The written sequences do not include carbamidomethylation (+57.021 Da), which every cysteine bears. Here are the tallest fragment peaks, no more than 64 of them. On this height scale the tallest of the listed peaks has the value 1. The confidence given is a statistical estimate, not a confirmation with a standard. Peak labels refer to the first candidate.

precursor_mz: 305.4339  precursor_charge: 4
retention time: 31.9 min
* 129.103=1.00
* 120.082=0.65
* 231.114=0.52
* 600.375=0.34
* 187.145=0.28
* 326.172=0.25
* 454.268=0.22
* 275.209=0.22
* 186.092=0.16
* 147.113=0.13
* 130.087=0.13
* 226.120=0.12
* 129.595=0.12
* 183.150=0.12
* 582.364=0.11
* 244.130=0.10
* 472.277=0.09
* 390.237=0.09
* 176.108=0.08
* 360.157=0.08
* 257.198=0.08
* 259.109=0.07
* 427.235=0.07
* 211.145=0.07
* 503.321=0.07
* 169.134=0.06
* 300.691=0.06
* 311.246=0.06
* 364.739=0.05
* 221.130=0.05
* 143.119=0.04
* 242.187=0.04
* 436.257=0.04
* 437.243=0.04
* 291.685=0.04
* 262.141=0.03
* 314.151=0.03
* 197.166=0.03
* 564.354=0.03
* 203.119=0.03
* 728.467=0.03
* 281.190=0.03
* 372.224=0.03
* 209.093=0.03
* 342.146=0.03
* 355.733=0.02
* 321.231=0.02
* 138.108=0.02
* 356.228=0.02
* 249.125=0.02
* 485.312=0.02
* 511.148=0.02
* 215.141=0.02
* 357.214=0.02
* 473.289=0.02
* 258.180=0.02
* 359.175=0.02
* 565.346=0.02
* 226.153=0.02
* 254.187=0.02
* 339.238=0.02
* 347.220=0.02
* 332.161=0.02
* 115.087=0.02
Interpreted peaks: y(1)+ (147.113) | y(2)+ (275.209) | y(2)++ (138.108) | y(3)+ (390.237) | y(4)+ (503.321) | y(5)+ (600.375) | y(5)++ (300.691) | y(6)+ (728.467) | y(6)++ (364.739) | y(7)+++ (281.190) | y(7)++++ (211.145) | y(1)-H2O+ (129.103) | y(1)-NH3+ (130.087) | y(2)-H2O+ (257.198) | y(2)-NH3+ (258.180) | y(2)-NH3++ (129.595) | y(3)-H2O+ (372.224) | y(4)-H2O+ (485.312) | y(5)-H2O+ (582.364) | y(5)-H2O++ (291.685) | y(6)-H2O++ (355.733) | y(6)-NH3++ (356.228) | b(2)-H2O+ (259.109) | b(3)-H2O+ (360.157) | a(2)+ (249.125) | int PLD (326.172) | int IKP (339.238) | int LDK (357.214) | int KPLD (454.268) | imm(F) (120.082)
Candidates, best first:
* EFTIKPLDKK 0.99
Precursor error: +3.7 ppm
Matched intensity: 64%
Bond coverage: 7 of 9
Protein: Merlin (NF2, P35240)
Order not fixed by the main ion series: E1-T3

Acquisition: The sample was prepared from Homo sapiens. Proteins were proteolysed with trypsin. Fragmentation method: HCD.